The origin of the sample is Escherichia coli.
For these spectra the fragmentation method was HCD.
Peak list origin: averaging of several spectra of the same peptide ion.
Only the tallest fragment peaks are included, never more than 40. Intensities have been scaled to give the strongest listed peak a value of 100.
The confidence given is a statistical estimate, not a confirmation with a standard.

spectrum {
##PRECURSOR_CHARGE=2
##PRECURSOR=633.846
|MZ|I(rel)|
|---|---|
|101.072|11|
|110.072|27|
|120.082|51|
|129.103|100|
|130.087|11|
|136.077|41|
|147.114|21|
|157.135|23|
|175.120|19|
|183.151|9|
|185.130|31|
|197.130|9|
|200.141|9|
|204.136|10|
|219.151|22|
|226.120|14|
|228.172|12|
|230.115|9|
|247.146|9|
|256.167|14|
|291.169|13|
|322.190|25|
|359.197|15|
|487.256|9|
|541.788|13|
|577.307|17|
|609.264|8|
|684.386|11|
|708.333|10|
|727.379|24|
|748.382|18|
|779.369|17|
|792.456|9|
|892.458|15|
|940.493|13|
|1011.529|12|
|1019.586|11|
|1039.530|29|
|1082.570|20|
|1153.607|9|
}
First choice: VKFLAVGDDFR [high]
Formula: C59H91N15O16
Monoisotopic mass: 1265.6768 Da
Source protein: Bifunctional riboflavin kinase/FMN adenylyltransferase (ribF, P0AG40)
Protein positions: 118-128
Order not fixed by the main ion series: V1-K2, G7-D9
Annotated peaks:
  120.082 immonium F
  175.120 y1+
  228.172 b2+
  322.190 y2+
  609.264 y5+
  708.333 y6+
  779.369 y7+
  892.458 y8+
  1039.530 y9+